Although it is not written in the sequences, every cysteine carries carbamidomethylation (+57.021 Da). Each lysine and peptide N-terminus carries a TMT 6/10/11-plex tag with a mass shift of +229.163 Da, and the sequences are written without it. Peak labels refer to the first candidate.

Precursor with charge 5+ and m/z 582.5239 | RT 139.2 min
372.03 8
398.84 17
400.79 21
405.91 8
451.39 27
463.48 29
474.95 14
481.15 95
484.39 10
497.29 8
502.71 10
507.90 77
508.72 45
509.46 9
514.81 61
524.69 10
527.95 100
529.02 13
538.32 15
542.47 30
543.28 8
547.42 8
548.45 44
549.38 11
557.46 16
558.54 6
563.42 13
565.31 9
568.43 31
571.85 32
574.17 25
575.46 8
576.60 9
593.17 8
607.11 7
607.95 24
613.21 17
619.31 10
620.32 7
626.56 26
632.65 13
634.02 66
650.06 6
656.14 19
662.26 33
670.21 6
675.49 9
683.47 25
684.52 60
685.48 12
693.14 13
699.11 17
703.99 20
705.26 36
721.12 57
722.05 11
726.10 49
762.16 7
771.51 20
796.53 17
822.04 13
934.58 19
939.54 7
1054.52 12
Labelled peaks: y5++ at 400.79, y6++ at 451.39, y11+++ at 481.15, b3+ at 497.29, y7++ at 507.90, y12+++ at 514.81, y13+++ at 548.45, y8++ at 557.46, y9++ at 607.95, y15+++ at 619.31, b4+ at 626.56, y16+++ at 662.26, b11-H2O++ at 675.49, b5+ at 683.47, b11++ at 684.52, y17+++ at 705.26, y11++ at 721.12, b12-H2O++ at 726.10, y12++ at 771.51, b6+ at 796.53, y13++ at 822.04, b8+ at 1054.52
Likeliest peptide: VPAEGLEEVLTTPETVLTGHTEK [high]
Modified residues: only the fixed ones
Error: -0.5 ppm
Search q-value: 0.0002
Source protein: Coronin-7 (CORO7, P57737)
Protein's organism: Homo sapiens
Measured neutral mass: 2907.583 Da

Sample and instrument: The sample comes from Homo sapiens. Sample conditions: fraction: 2. The digestion used trypsin. Instrument used: Orbitrap Fusion Lumos. Fragmentation used: CID. Expect fragment mass errors of up to 0.5 m/z.